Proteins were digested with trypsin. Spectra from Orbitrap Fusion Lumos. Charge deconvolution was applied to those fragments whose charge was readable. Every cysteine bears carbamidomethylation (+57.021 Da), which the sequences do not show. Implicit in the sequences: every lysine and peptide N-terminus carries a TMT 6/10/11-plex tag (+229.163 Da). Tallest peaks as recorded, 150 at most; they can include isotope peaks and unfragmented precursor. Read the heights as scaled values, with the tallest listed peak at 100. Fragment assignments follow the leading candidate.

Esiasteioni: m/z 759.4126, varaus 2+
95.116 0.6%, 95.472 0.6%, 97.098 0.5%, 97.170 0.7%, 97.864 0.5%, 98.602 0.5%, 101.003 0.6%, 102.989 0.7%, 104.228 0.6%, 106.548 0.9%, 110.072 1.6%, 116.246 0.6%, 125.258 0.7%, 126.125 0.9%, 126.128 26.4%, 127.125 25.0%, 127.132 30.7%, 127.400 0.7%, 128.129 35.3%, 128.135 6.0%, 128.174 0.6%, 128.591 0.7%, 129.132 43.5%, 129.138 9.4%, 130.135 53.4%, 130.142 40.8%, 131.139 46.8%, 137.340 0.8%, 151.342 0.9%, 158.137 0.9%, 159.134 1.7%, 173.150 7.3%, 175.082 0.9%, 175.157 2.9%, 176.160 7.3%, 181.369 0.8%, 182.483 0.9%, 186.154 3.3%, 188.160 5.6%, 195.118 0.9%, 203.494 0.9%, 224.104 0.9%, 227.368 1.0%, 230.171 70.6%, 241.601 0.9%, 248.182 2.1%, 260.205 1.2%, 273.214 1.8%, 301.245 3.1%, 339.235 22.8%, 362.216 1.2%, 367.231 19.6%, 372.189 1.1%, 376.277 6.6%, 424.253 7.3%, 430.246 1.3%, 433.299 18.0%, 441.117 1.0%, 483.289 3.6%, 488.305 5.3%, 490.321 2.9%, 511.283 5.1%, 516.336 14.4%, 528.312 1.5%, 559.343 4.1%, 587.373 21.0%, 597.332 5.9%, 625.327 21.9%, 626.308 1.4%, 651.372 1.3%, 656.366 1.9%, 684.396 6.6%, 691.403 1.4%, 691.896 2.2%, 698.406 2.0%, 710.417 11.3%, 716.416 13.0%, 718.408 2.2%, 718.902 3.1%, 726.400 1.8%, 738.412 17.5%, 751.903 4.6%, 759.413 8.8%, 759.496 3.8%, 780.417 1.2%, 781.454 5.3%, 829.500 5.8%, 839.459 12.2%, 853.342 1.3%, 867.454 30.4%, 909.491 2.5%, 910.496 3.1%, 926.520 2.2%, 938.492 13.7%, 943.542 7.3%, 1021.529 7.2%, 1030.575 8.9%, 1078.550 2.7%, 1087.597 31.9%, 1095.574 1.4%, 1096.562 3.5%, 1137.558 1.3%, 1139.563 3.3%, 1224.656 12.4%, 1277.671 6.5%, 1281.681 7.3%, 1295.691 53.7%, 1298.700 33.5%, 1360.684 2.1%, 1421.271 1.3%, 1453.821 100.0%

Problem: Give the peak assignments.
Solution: 376.277: y1, 433.299: y2, 651.372: y4, 780.417: y5, 367.231: b1, 424.253: b2, 511.283: b3, 625.327: b4, 738.412: b5, 867.454: b6, 938.492: b7, 516.336: y3-CH4SO, 587.373: y4-CH4SO, 716.416: y5-CH4SO, 829.500: y6-CH4SO, 943.542: y7-CH4SO, 1030.575: y8-CH4SO, 1087.597: y9-CH4SO, 1021.529: b8-CH4SO, 1078.550: b9-CH4SO, 339.235: a1, 483.289: a3, 597.332: a4, 710.417: a5, 839.459: a6, 910.496: a7, 759.413: precursor(2+), 372.189: int GSNL, 110.072: imm. H, 230.171: intact tag, 126.125: reporter, 126.128: reporter, 127.125: reporter, 127.132: reporter, 128.129: reporter, 128.135: reporter, 129.132: reporter, 129.138: reporter, 130.135: reporter, 130.142: reporter, 131.139: reporter

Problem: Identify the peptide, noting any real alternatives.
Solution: HGSNLEAM[+15.9949]GK, firm